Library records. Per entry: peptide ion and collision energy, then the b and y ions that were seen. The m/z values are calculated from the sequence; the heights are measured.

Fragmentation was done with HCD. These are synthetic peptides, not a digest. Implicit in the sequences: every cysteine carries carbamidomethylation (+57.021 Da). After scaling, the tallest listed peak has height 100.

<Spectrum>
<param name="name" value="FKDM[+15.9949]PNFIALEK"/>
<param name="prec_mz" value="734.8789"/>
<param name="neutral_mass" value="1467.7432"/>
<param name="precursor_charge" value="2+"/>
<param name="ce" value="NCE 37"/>
<peaks>
<p moz="147.11" rel="100" ann="y1"/>
<p moz="276.16" rel="53" ann="y2"/>
<p moz="389.24" rel="48" ann="y3"/>
<p moz="391.20" rel="71" ann="b3"/>
<p moz="448.70" rel="23" ann="b7++"/>
<p moz="460.28" rel="93" ann="y4"/>
<p moz="466.27" rel="5" ann="y8++"/>
<p moz="538.23" rel="16" ann="b4"/>
<p moz="573.36" rel="29" ann="y5"/>
<p moz="635.29" rel="6" ann="b5"/>
<p moz="661.34" rel="7" ann="y11++"/>
<p moz="720.43" rel="21" ann="y6"/>
<p moz="749.33" rel="18" ann="b6"/>
<p moz="834.47" rel="12" ann="y7"/>
<p moz="896.40" rel="32" ann="b7"/>
<p moz="931.52" rel="76" ann="y8"/>
<p moz="1009.48" rel="8" ann="b8"/>
<p moz="1078.56" rel="7" ann="y9"/>
<p moz="1080.52" rel="21" ann="b9"/>
<p moz="1193.59" rel="13" ann="y10"/>
</peaks>
</Spectrum>

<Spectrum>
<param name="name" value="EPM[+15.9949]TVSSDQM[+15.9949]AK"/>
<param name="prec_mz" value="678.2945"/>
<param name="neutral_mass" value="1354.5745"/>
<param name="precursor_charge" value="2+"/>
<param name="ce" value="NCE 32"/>
<peaks>
<p moz="147.11" rel="3" ann="y1"/>
<p moz="218.15" rel="4" ann="y2"/>
<p moz="227.10" rel="1" ann="b2"/>
<p moz="348.16" rel="3" ann="y6++"/>
<p moz="365.19" rel="9" ann="y3"/>
<p moz="374.14" rel="1" ann="b3"/>
<p moz="441.21" rel="1" ann="y8++"/>
<p moz="493.24" rel="8" ann="y4"/>
<p moz="574.25" rel="1" ann="b5"/>
<p moz="608.27" rel="6" ann="y5"/>
<p moz="613.77" rel="6" ann="y11++"/>
<p moz="661.29" rel="1" ann="b6"/>
<p moz="695.30" rel="17" ann="y6"/>
<p moz="782.33" rel="100" ann="y7"/>
<p moz="881.40" rel="18" ann="y8"/>
<p moz="982.45" rel="13" ann="y9"/>
<p moz="1129.49" rel="2" ann="y10"/>
</peaks>
</Spectrum>

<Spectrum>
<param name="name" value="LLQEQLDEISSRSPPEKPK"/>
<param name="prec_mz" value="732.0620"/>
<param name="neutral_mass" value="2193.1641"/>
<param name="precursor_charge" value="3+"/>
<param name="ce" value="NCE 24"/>
<peaks>
<p moz="147.11" rel="5" ann="y1"/>
<p moz="227.18" rel="44" ann="b2"/>
<p moz="244.17" rel="9" ann="y2"/>
<p moz="355.23" rel="21" ann="b3"/>
<p moz="372.26" rel="2" ann="y3"/>
<p moz="484.28" rel="10" ann="b4"/>
<p moz="501.30" rel="2" ann="y4"/>
<p moz="513.29" rel="3" ann="y9++"/>
<p moz="556.81" rel="10" ann="y10++"/>
<p moz="598.36" rel="2" ann="y5"/>
<p moz="612.34" rel="7" ann="b5"/>
<p moz="613.35" rel="5" ann="y11++"/>
<p moz="677.87" rel="11" ann="y12++"/>
<p moz="725.42" rel="5" ann="b6"/>
<p moz="735.38" rel="30" ann="y13++"/>
<p moz="750.39" rel="2" ann="b13++"/>
<p moz="791.93" rel="32" ann="y14++"/>
<p moz="840.45" rel="1" ann="b7"/>
<p moz="847.44" rel="5" ann="b15++"/>
<p moz="855.95" rel="34" ann="y15++"/>
<p moz="911.96" rel="6" ann="b16++"/>
<p moz="920.48" rel="79" ann="y16++"/>
<p moz="969.49" rel="1" ann="b8"/>
<p moz="976.01" rel="30" ann="b17++"/>
<p moz="984.51" rel="100" ann="y17++"/>
<p moz="1041.05" rel="7" ann="y18++"/>
</peaks>
</Spectrum>

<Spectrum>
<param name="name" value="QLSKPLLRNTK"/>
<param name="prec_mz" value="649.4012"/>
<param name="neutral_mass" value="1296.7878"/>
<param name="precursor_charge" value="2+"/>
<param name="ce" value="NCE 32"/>
<peaks>
<p moz="147.11" rel="6" ann="y1"/>
<p moz="242.15" rel="11" ann="b2"/>
<p moz="329.18" rel="6" ann="b3"/>
<p moz="421.27" rel="6" ann="y7++"/>
<p moz="485.31" rel="4" ann="y8++"/>
<p moz="518.30" rel="5" ann="y4"/>
<p moz="528.83" rel="9" ann="y9++"/>
<p moz="576.35" rel="9" ann="b10++"/>
<p moz="585.37" rel="6" ann="y10++"/>
<p moz="744.47" rel="3" ann="y6"/>
<p moz="841.53" rel="100" ann="y7"/>
<p moz="969.62" rel="8" ann="y8"/>
<p moz="1056.65" rel="33" ann="y9"/>
</peaks>
</Spectrum>